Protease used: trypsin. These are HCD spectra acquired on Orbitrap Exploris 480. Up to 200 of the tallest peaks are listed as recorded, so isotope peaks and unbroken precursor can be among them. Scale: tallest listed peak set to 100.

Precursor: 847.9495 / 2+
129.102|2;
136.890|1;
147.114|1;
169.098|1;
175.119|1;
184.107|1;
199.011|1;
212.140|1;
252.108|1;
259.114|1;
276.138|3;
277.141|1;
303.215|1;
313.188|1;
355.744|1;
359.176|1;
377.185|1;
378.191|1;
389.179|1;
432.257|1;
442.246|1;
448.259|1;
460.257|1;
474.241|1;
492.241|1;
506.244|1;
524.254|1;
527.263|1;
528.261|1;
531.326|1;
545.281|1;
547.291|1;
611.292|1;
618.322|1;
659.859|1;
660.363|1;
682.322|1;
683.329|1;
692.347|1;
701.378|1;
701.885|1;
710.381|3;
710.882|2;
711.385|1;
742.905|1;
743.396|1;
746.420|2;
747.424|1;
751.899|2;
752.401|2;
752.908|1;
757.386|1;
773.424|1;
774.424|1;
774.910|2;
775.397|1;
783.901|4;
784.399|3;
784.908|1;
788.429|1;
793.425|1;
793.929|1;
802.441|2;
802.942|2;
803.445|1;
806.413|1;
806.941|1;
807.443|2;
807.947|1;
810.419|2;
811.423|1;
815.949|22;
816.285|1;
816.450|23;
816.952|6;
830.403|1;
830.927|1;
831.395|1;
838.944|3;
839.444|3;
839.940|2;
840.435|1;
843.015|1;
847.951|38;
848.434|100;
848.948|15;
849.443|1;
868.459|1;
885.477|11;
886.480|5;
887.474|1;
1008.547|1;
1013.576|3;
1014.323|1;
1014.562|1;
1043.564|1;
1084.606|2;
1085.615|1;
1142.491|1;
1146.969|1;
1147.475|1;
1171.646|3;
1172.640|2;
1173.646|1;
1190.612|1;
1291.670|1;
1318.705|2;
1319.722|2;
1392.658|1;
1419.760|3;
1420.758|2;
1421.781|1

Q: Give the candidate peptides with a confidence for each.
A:
* M[+15.9949]KTFSAKPQEVERK - 99%

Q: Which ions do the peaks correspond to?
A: y1-H2O (129.102), y1 (147.114), b2-CH4SO (212.140), b2-NH3 (259.114), b2 (276.138), b2 isotope (277.141), y2 (303.215), b3-CH4SO (313.188), b3-H2O (359.176), b3 (377.185), b3 isotope (378.191), y3 (432.257), b4-CH4SO (460.257), b4-H2O (506.244), b4 (524.254), y4 (531.326), b5-CH4SO (547.291), b5 (611.292), b6-CH4SO (618.322), y11++ (659.859), y11++ isotope (660.363), b6 (682.322), b6 isotope (683.329), y12-H2O++ (701.378), y12-H2O++ isotope (701.885), y12++ (710.381), y12++ isotope (710.882), y12++ 2nd isotope (711.385), b7-CH4SO (746.420), b7-CH4SO isotope (747.424), y13++ (774.424), y6 (788.429), b7 (810.419), b7 isotope (811.423), precursor-CH4SO++ (815.949), precursor-CH4SO++ isotope (816.450), precursor-CH4SO++ 2nd isotope (816.952), precursor-H2O++ (838.944), precursor-NH3++ (839.444), precursor-NH3++ isotope (839.940), precursor-NH3++ 2nd isotope (840.435), precursor++ (847.951), y7-NH3 (868.459), y7 (885.477), y7 isotope (886.480), y8 (1013.576), y9 (1084.606), y9 isotope (1085.615), y10 (1171.646), y10 isotope (1172.640), y10 2nd isotope (1173.646), y11 (1318.705), y12 (1419.760), y12 isotope (1420.758)

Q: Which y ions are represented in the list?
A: y1, y2, y3, y4, y6, y7, y8, y9, y10, y11, y12 and y13.